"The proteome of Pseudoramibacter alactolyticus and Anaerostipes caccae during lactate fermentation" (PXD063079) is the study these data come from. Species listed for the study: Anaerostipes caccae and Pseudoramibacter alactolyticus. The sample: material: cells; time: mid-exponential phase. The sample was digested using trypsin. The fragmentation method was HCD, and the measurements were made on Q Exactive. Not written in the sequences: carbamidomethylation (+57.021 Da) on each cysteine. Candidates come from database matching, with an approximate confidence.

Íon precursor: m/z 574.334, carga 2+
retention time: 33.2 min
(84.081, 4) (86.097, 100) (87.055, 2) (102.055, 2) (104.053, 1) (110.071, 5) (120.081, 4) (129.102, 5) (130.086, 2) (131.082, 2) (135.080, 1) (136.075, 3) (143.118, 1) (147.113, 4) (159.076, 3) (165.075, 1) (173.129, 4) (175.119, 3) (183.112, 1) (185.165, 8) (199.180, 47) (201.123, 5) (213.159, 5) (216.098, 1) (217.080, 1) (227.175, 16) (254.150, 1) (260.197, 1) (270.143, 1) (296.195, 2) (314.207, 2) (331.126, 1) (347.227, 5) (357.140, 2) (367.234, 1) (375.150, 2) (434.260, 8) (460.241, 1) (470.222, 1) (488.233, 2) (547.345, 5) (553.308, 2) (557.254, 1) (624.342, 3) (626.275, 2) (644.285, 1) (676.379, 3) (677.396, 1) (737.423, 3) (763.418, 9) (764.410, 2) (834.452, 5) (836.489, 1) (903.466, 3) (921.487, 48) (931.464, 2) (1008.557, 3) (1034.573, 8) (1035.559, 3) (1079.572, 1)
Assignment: ILSASELSSLK [high, 99%]
PTMs: none; Matched intensity: 79%; Bond coverage: 9 of 10; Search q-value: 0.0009; Protein's organism: Pseudoramibacter alactolyticus
Matched peaks:
- 84.08: imm. K-NH3
- 86.10: imm. L/I
- 102.06: imm. E
- 129.10: y1-H2O
- 130.09: y1-NH3
- 131.08: internal SA-CO
- 147.11: y1
- 159.08: internal SA
- 173.13: internal LS-CO
- 183.11: internal LS-H2O
- 199.18: a2
- 201.12: internal LS
- 217.08: internal SE
- 227.18: b2
- 260.20: y2
- 296.20: b3-H2O
- 314.21: b3
- 347.23: y3
- 367.23: b4-H2O
- 375.15: internal SASE
- 434.26: y4
- 547.35: y5
- 763.42: y7
- 834.45: y8
- 921.49: y9
- 1034.57: y10